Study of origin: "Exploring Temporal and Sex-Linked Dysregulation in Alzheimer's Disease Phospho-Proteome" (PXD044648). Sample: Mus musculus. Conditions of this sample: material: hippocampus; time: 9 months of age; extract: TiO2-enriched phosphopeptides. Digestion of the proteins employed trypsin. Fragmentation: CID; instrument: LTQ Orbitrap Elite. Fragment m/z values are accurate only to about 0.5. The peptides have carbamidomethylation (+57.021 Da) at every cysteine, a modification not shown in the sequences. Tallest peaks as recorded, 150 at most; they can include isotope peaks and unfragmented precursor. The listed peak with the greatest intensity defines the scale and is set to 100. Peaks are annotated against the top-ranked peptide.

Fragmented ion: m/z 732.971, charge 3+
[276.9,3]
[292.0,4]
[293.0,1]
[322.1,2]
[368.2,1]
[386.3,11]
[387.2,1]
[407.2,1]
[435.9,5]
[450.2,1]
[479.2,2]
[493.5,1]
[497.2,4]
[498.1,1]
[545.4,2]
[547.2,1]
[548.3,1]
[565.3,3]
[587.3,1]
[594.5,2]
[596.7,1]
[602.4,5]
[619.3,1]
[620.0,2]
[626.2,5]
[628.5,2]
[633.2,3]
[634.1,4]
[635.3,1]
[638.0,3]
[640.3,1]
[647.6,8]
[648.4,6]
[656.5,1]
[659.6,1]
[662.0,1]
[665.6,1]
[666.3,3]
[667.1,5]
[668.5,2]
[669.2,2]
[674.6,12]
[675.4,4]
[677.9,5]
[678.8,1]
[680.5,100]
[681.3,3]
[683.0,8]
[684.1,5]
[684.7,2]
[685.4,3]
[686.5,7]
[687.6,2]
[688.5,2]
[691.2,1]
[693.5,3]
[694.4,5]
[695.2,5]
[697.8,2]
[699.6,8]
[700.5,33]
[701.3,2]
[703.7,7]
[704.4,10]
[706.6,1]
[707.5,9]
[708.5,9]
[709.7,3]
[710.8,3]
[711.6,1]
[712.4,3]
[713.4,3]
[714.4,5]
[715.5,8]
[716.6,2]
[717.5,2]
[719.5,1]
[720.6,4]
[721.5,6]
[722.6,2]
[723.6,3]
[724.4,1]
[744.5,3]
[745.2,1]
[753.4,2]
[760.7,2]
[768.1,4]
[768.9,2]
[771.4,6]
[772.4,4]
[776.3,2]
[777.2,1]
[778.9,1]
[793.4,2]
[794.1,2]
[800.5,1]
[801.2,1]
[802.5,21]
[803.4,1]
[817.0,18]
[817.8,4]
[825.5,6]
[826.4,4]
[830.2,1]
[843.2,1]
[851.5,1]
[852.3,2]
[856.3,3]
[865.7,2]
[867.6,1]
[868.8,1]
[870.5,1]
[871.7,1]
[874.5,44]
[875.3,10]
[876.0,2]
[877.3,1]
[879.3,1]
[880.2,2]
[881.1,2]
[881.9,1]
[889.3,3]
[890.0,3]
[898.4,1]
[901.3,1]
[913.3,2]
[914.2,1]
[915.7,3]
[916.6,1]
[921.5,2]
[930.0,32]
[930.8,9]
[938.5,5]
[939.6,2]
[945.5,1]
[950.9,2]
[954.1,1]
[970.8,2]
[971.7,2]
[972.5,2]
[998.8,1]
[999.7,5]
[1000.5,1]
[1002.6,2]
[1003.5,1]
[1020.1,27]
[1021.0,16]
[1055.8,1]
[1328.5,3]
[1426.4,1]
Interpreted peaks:
- 322.1: b3
- 386.3: y6^2
- 565.3: b5
- 674.6: y5
- 675.4: y5 isotope
- 677.9: y11^2
- 680.5: y16^3
- 686.5: y12-H3PO4^2
- 700.5: p-H3PO4^3
- 704.4: y17^3
- 768.1: y13-H3PO4^2
- 771.4: y6
- 772.4: y6 isotope
- 817.0: y13^2
- 874.5: y14^2
- 938.5: y15^2
- 1020.1: y16^2
- 1328.5: b12-H3PO4
Hits:
* SAYQDYDSDS(ph)DVPEELKR	65%
* SAYQDYDS(ph)DSDVPEELKR	30%
The site of the modification is ambiguous.
Protein: Syndetin (Vps50, Q8CI71)
Protein's organism: Mus musculus